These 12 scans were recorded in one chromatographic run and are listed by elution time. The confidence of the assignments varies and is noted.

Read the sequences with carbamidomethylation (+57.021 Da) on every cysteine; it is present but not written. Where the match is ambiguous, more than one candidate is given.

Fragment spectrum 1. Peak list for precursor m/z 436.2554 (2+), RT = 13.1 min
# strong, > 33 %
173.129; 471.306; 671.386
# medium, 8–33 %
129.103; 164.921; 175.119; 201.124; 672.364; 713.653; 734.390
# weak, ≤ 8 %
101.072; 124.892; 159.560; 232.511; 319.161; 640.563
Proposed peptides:
1. TVAEPAKR	90%
Molecular formula: C37H66N12O12 | Theoretical neutral mass: 870.4923 Da | Precursor mass error: +4.5 ppm | Matched intensity: 76% | Backbone bonds with an ion: 3 of 7
Annotated peaks:
| m/z | ion |
|---|---|
| 175.119 | y1 |
| 471.306 | y4 |
| 671.386 | y6 |
| 201.124 | b2 |
| 173.129 | a2 |

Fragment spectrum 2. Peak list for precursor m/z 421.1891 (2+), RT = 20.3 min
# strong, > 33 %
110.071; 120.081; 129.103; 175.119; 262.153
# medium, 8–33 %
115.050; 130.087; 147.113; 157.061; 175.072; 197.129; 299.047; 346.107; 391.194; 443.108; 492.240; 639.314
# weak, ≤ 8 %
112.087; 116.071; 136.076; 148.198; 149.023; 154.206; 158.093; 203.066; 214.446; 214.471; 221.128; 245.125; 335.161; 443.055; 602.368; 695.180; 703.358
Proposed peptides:
1. SDFTESR	99%
Molecular formula: C34H52N10O15 | Theoretical neutral mass: 840.3614 Da | Precursor mass error: +2.7 ppm | Matched intensity: 47% | Backbone bonds with an ion: 5 of 6
Annotated peaks:
| m/z | ion |
|---|---|
| 175.119 | y1 |
| 262.153 | y2 |
| 391.194 | y3 |
| 492.240 | y4 |
| 639.314 | y5 |
| 203.066 | b2 |
| 158.093 | y1-17 |
| 245.125 | y2-17 |
| 175.072 | a2 |
| 112.087 | Imm-R-17 |
| 120.081 | Imm-F |

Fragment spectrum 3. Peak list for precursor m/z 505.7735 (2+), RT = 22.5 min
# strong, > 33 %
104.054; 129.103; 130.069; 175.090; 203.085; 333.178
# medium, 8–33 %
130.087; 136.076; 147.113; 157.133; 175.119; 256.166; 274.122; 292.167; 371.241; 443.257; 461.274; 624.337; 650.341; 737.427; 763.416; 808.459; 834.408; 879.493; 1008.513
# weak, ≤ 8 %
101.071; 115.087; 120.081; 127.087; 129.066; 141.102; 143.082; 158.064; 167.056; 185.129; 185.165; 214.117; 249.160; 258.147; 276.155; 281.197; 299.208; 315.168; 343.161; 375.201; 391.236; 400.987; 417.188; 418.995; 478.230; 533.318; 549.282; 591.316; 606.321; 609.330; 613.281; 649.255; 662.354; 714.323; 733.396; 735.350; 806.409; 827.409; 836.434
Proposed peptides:
1. MAALYKGEK	99%
Molecular formula: C45H75N11O13S | Theoretical neutral mass: 1009.5267 Da | Precursor mass error: +5.7 ppm | Matched intensity: 72% | Backbone bonds with an ion: 8 of 8
Annotated peaks:
| m/z | ion |
|---|---|
| 147.113 | y1 |
| 276.155 | y2 |
| 333.178 | y3 |
| 461.274 | y4 |
| 624.337 | y5 |
| 737.427 | y6 |
| 808.459 | y7 |
| 879.493 | y8 |
| 203.085 | b2 |
| 274.122 | b3 |
| 129.103 | y1-18 |
| 130.087 | y1-17 |
| 258.147 | y2-18 |
| 315.168 | y3-18 |
| 606.321 | y5-18 |
| 175.090 | a2 |
| 115.087 | internal-AA-28 |
| 143.082 | internal-AA |
| 157.133 | internal-AL-28 |
| 185.129 | internal-AL |
| 256.166 | internal-AAL |
| 292.167 | internal-YK |
| 478.230 | internal-YKGE |
| 104.054 | Imm-M |
| 136.076 | Imm-Y |
Apparently also in the isolation window: GKLTGM[+15.9949]SFR [z=2] - y1 175.119, b3 299.208, y5 613.281, y6 714.323, y7 827.409

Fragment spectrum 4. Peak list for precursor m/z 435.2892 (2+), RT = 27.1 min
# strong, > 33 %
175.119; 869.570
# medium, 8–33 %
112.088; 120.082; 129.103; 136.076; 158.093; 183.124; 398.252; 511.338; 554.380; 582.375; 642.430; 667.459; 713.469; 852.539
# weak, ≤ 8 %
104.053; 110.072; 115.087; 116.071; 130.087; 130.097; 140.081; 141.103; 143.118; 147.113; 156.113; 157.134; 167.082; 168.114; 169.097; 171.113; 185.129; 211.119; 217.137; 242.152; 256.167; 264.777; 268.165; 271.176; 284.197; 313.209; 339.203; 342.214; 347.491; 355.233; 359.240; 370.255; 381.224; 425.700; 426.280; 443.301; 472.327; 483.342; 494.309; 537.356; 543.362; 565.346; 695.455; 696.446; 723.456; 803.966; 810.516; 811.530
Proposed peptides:
1. RAVAIALR	99%
Molecular formula: C38H72N14O9 | Theoretical neutral mass: 868.5607 Da | Precursor mass error: +3.6 ppm | Matched intensity: 67% | Backbone bonds with an ion: 7 of 7
Annotated peaks:
| m/z | ion |
|---|---|
| 175.119 | y1 |
| 359.240 | y3 |
| 472.327 | y4 |
| 543.362 | y5 |
| 642.430 | y6 |
| 713.469 | y7 |
| 398.252 | b4 |
| 511.338 | b5 |
| 582.375 | b6 |
| 695.455 | b7 |
| 158.093 | y1-17 |
| 271.176 | y2-17 |
| 342.214 | y3-17 |
| 313.209 | y6-17^2+ |
| 696.446 | y7-17 |
| 211.119 | b2-17 |
| 381.224 | b4-17 |
| 494.309 | b5-17 |
| 565.346 | b6-17 |
| 370.255 | a4 |
| 483.342 | a5 |
| 554.380 | a6 |
| 667.459 | a7 |
| 426.280 | precursor-18^2+ |
| 869.570 | precursor |
| 242.152 | internal-AVA |
| 256.167 | internal-AIA |
| 284.197 | internal-VAI |
| 355.233 | internal-AVAI |
| 112.088 | Imm-R-17 |

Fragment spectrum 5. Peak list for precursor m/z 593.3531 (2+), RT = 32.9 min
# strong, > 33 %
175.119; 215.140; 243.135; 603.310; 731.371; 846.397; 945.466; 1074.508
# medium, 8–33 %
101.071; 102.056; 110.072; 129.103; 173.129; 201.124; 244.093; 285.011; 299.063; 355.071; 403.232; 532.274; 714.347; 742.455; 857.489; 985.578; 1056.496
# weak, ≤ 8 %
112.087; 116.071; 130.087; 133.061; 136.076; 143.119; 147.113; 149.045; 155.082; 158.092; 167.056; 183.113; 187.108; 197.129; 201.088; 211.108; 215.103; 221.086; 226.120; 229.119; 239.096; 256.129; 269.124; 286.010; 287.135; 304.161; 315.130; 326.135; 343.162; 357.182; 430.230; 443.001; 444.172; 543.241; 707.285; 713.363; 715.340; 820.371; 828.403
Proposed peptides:
1. TVKDINQLVR	90%
Molecular formula: C51H92N16O16 | Theoretical neutral mass: 1184.6877 Da | Precursor mass error: +3.3 ppm | Matched intensity: 17% | Backbone bonds with an ion: 4 of 9
Annotated peaks:
| m/z | ion |
|---|---|
| 175.119 | y1 |
| 742.455 | y6 |
| 857.489 | y7 |
| 985.578 | y8 |
| 201.124 | b2 |
| 158.092 | y1-17 |
| 183.113 | b2-18 |
| 173.129 | a2 |
| 101.071 | Imm-Q |
| 112.087 | Imm-R-17 |

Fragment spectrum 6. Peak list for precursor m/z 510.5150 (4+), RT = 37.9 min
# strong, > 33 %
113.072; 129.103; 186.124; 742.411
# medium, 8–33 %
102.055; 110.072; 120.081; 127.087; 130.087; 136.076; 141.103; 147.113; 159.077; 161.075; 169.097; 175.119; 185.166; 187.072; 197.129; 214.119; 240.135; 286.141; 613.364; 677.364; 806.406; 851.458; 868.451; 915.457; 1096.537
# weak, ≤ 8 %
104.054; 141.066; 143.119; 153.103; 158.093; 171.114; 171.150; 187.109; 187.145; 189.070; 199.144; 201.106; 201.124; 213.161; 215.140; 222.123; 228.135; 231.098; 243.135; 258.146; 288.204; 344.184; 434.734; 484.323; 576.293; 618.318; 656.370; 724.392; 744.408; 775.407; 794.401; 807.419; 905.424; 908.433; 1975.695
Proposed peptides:
1. GMDAVVIEKPMPDHTTAVK	90%
Molecular formula: C88H147N23O28S2 | Theoretical neutral mass: 2038.0227 Da | Precursor mass error: +4.0 ppm | Matched intensity: 24% | Backbone bonds with an ion: 5 of 18
Annotated peaks:
| m/z | ion |
|---|---|
| 147.113 | y1 |
| 656.370 | y6 |
| 868.451 | y8 |
| 434.734 | y8^2+ |
| 1096.537 | y10 |
| 189.070 | b2 |
| 129.103 | y1-18 |
| 130.087 | y1-17 |
| 201.124 | y4-17^2+ |
| 161.075 | a2 |
| 102.055 | Imm-E |
| 104.054 | Imm-M |
| 110.072 | Imm-H |

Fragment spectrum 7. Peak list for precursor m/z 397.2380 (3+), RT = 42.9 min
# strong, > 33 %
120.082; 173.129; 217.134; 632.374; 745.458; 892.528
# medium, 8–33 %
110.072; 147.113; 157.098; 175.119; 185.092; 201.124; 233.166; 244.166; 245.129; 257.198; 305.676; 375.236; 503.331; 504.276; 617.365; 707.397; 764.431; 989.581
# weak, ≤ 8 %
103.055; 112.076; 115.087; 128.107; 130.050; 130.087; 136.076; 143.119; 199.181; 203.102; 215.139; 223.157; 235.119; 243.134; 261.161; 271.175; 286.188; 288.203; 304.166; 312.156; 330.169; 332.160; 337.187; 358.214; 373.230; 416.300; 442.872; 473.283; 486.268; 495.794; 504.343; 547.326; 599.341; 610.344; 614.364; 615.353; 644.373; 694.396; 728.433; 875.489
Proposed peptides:
1. ISPFIESLRK	99%
Molecular formula: C55H92N14O15 | Theoretical neutral mass: 1188.6867 Da | Precursor mass error: +4.6 ppm | Matched intensity: 70% | Backbone bonds with an ion: 7 of 9
Annotated peaks:
| m/z | ion |
|---|---|
| 147.113 | y1 |
| 416.300 | y3 |
| 503.331 | y4 |
| 632.374 | y5 |
| 745.458 | y6 |
| 373.230 | y6^2+ |
| 892.528 | y7 |
| 989.581 | y8 |
| 201.124 | b2 |
| 130.087 | y1-17 |
| 286.188 | y2-17 |
| 614.364 | y5-18 |
| 615.353 | y5-17 |
| 728.433 | y6-17 |
| 173.129 | a2 |
| 157.098 | internal-SP-28 |
| 185.092 | internal-SP |
| 215.139 | internal-IE-28 |
| 217.134 | internal-PF-28 |
| 233.166 | internal-FI-28 |
| 243.134 | internal-IE |
| 245.129 | internal-PF |
| 261.161 | internal-FI |
| 312.156 | internal-IES-18 |
| 330.169 | internal-IES |
| 332.160 | internal-SPF |
| 358.214 | internal-PFI |
| 486.268 | internal-ESLR |
| 120.082 | Imm-F |

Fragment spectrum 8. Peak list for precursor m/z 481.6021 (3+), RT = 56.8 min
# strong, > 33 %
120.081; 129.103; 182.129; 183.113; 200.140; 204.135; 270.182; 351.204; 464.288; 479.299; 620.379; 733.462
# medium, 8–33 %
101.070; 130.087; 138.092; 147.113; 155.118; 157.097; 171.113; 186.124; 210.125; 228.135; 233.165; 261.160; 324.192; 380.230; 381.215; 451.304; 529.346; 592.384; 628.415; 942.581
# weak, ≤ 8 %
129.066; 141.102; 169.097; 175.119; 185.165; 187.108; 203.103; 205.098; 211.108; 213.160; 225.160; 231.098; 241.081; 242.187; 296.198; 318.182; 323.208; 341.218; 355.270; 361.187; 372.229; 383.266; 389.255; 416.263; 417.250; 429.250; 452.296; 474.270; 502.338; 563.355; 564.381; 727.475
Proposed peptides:
1. TEEENLVVLQLR	90%
Molecular formula: C62H107N17O22 | Theoretical neutral mass: 1441.7777 Da | Precursor mass error: +4.7 ppm | Matched intensity: 5% | Backbone bonds with an ion: 5 of 11
Annotated peaks:
| m/z | ion |
|---|---|
| 175.119 | y1 |
| 416.263 | y3 |
| 529.346 | y4 |
| 628.415 | y5 |
| 231.098 | b2 |
| 203.103 | a2 |
| 101.070 | Imm-Q |
Apparently also in the isolation window: QVLGVLFGK [z=2] - y1 147.113, y2 204.135, b2 228.135, b3 341.218, y3 351.204, y4 464.288, y5 563.355, y6 620.379, y7 733.462

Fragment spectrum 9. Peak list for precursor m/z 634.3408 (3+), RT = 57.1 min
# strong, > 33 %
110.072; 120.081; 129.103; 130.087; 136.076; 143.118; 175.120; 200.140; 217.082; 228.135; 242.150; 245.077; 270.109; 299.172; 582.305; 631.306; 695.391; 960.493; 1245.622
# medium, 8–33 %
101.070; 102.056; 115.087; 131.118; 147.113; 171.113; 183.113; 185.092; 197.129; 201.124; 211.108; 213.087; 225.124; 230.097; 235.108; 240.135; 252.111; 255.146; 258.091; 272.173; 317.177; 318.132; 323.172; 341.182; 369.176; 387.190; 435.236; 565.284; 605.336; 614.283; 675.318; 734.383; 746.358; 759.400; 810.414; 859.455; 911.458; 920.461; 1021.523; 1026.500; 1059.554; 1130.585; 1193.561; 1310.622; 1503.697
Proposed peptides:
1. IQVIHNGIDTDLFYPR	99%
Molecular formula: C87H133N23O25 | Theoretical neutral mass: 1899.9843 Da | Precursor mass error: +8.6 ppm | Matched intensity: 30% | Backbone bonds with an ion: 10 of 15
Annotated peaks:
| m/z | ion |
|---|---|
| 175.120 | y1 |
| 272.173 | y2 |
| 435.236 | y3 |
| 582.305 | y4 |
| 695.391 | y5 |
| 810.414 | y6 |
| 911.458 | y7 |
| 1026.500 | y8 |
| 1310.622 | y11 |
| 242.150 | b2 |
| 255.146 | y2-17 |
| 565.284 | y4-17 |
| 225.124 | b2-17 |
| 387.190 | internal-GIDT |
| 101.070 | Imm-Q |
| 110.072 | Imm-H |
| 120.081 | Imm-F |
| 136.076 | Imm-Y |

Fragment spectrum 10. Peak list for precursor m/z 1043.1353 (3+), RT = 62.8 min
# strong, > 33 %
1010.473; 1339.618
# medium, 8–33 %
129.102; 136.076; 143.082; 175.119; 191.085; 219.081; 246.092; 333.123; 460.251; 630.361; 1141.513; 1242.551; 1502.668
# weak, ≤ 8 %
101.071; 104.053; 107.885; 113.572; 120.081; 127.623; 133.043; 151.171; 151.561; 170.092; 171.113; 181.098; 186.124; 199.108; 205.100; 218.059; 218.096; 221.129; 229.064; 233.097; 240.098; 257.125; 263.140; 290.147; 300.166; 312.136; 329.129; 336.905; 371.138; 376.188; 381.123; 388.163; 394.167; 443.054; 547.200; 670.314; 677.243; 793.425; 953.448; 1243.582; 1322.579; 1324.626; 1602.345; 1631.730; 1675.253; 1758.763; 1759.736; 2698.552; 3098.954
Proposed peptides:
1. SMNMTFLDENGKQQYPTMGCYGIGIDR selected as M+1	90%
Molecular formula: C132H204N36O44S4 | Theoretical neutral mass: 3125.3715 Da | Matched intensity: 77% | Backbone bonds with an ion: 14 of 26
Annotated peaks:
| m/z | ion |
|---|---|
| 175.119 | y1 |
| 290.147 | y2 |
| 460.251 | y4 |
| 630.361 | y6 |
| 793.425 | y7 |
| 953.448 | y8 |
| 1010.473 | y9 |
| 1141.513 | y10 |
| 1242.551 | y11 |
| 1339.618 | y12 |
| 670.314 | y12^2+ |
| 1502.668 | y13 |
| 1758.763 | y15 |
| 219.081 | b2 |
| 333.123 | b3 |
| 1322.579 | y12-17 |
| 547.200 | b5-18 |
| 191.085 | a2 |
| 171.113 | internal-GI |
| 181.098 | internal-PT-18 |
| 186.124 | internal-GK |
| 199.108 | internal-PT |
| 205.100 | internal-MT-28 |
| 218.059 | internal-GC |
| 218.096 | internal-MN-28 |
| 233.097 | internal-MT |
| 246.092 | internal-MN |
| 257.125 | internal-QQ |
| 300.166 | internal-NGK |
| 376.188 | internal-FLD |
| 381.123 | internal-GCY |
| 101.071 | Imm-Q |
| 104.053 | Imm-M |
| 120.081 | Imm-F |
| 133.043 | Imm-C(cam) |
| 136.076 | Imm-Y |

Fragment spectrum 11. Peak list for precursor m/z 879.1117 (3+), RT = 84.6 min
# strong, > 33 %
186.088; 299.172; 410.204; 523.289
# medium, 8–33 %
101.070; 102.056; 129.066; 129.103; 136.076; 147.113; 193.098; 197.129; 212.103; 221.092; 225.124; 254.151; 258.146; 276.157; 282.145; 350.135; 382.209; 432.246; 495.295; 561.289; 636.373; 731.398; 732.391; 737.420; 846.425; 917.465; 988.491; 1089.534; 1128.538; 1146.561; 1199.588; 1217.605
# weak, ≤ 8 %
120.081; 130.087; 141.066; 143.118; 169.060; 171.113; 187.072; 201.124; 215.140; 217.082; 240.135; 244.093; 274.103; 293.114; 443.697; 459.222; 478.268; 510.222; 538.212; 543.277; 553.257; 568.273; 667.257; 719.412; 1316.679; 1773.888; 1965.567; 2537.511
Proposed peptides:
1. QIGQILTSEGYEVAGTAADGLEGVEK	99%
Molecular formula: C113H183N29O43 | Theoretical neutral mass: 2634.3025 Da | Precursor mass error: +4.1 ppm | Matched intensity: 84% | Backbone bonds with an ion: 13 of 25
Annotated peaks:
| m/z | ion |
|---|---|
| 147.113 | y1 |
| 276.157 | y2 |
| 432.246 | y4 |
| 561.289 | y5 |
| 731.398 | y7 |
| 846.425 | y8 |
| 917.465 | y9 |
| 988.491 | y10 |
| 1089.534 | y11 |
| 1146.561 | y12 |
| 1217.605 | y13 |
| 1316.679 | y14 |
| 299.172 | b3 |
| 129.103 | y1-18 |
| 130.087 | y1-17 |
| 258.146 | y2-18 |
| 543.277 | y5-18 |
| 1128.538 | y12-18 |
| 1199.588 | y13-18 |
| 225.124 | b2-17 |
| 282.145 | b3-17 |
| 410.204 | b4-17 |
| 523.289 | b5-17 |
| 636.373 | b6-17 |
| 737.420 | b7-17 |
| 101.070 | a1 |
| 129.066 | internal-AG |
| 143.118 | internal-IG-28 |
| 169.060 | internal-EG-18 |
| 171.113 | internal-IG |
| 186.088 | internal-GQ |
| 187.072 | internal-EG |
| 193.098 | internal-GY-28 |
| 197.129 | internal-LT-18 |
| 215.140 | internal-LT |
| 217.082 | internal-SE |
| 221.092 | internal-GY |
| 244.093 | internal-ADG |
| 274.103 | internal-SEG |
| 293.114 | internal-YE |
| 350.135 | internal-EGY |
| 102.056 | Imm-E |
| 136.076 | Imm-Y |

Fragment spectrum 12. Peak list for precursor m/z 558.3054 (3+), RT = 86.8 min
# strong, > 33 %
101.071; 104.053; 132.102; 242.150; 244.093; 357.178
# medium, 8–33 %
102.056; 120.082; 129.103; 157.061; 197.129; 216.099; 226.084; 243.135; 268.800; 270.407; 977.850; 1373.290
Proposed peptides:
1. NELAALKDLLNSMQI	60%
Annotated peaks:
| m/z | ion |
|---|---|
| 132.102 | y1 |
| 244.093 | b2 |
| 357.178 | b3 |
| 242.150 | y2-18 |
| 243.135 | y2-17 |
| 226.084 | b2-18 |
| 216.099 | a2 |
| 101.071 | Imm-Q |
| 102.056 | Imm-E |
| 104.053 | Imm-M |

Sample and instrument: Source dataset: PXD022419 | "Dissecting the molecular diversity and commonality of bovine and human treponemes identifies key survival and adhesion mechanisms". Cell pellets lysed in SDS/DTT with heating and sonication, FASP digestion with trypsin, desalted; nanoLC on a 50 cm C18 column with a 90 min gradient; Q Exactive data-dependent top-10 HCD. For digestion, trypsin was used. Acquired on Q Exactive.